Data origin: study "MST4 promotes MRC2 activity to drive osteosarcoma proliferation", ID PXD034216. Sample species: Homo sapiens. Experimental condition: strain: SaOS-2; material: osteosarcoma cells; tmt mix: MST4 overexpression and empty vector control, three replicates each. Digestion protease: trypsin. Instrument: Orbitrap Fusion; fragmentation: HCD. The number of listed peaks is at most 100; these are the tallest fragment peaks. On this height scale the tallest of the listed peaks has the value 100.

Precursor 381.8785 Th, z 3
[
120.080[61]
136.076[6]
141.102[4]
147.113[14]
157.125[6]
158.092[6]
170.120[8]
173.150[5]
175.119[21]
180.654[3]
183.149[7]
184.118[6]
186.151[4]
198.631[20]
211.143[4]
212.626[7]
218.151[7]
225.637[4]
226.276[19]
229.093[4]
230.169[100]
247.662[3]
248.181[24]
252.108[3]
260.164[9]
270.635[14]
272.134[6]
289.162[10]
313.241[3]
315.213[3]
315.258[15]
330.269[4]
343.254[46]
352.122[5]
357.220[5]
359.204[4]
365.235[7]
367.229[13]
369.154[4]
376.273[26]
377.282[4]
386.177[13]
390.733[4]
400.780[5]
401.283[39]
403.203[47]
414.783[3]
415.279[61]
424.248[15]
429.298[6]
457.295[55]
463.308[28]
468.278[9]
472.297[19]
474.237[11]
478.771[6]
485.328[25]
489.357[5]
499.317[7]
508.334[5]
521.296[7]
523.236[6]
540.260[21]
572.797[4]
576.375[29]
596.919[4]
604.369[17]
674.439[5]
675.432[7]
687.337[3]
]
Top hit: (+229.16)-LNFHNNR
P(correct): 99%
Could also be: nothing close
Calculated mass: 1142.6148 Da
Mass error: -1.0 ppm
Intensity explained: 48%
Source protein: FERM domain-containing protein 6 (FRMD6, Q96NE9)
Location: 4-10
Organism: Homo sapiens
Measured neutral mass: 1142.614 Da
Annotated peaks:
175.119  y1
289.162  y2
403.203  y3
540.260  y4
270.635  y4^2+
687.337  y5
343.254  b1
457.295  b2
604.369  b3
158.092  y1-17
272.134  y2-17
386.177  y3-17
523.236  y4-17
315.258  a1
429.298  a2
576.375  a3
120.080  imm(F)
230.169  cleaved tag